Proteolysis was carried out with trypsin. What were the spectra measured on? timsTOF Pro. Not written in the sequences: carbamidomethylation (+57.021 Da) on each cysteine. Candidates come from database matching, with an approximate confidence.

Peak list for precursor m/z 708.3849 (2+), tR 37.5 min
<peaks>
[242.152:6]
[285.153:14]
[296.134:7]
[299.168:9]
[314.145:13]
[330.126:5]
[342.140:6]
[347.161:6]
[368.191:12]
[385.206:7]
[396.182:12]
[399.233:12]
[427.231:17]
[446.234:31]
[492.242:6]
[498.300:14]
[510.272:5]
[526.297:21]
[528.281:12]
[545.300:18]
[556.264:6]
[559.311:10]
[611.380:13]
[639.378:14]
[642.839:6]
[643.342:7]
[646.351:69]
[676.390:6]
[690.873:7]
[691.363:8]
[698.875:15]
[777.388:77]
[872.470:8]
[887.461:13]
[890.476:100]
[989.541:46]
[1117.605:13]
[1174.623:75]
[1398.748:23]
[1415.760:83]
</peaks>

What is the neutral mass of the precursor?
Subtract 1.00728 from the m/z and multiply the result by 2: 1414.755 Da.

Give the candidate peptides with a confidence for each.
LQGQVLMTVVDGR (99%)

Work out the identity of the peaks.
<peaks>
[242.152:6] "b2+"
[285.153:14] "internal-GQV"
[296.134:7] "n/a"
[299.168:9] "b3+"
[314.145:13] "internal-QGQ"
[330.126:5] "n/a"
[342.140:6] "n/a"
[347.161:6] "y3+"
[368.191:12] "n/a"
[385.206:7] "n/a"
[396.182:12] "n/a"
[399.233:12] "a4+"
[427.231:17] "b4+"
[446.234:31] "y4+"
[492.242:6] "n/a"
[498.300:14] "a5+"
[510.272:5] "n/a"
[526.297:21] "b5+"
[528.281:12] "y5-NH3+"
[545.300:18] "y5+"
[556.264:6] "n/a"
[559.311:10] "y10++"
[611.380:13] "n/a"
[639.378:14] "b6+"
[642.839:6] "y12-H2O++"
[643.342:7] "y12-NH3++"
[646.351:69] "y6+"
[676.390:6] "n/a"
[690.873:7] "n/a"
[691.363:8] "n/a"
[698.875:15] "n/a"
[777.388:77] "y7+"
[872.470:8] "y8-H2O+"
[887.461:13] "n/a"
[890.476:100] "y8+"
[989.541:46] "y9+"
[1117.605:13] "y10+"
[1174.623:75] "y11+"
[1398.748:23] "n/a"
[1415.760:83] "prec+"
</peaks>

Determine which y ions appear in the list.
y3, y4, y5, y6, y7, y8, y9, y10 and y11.

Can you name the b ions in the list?
b2, b3, b4, b5 and b6.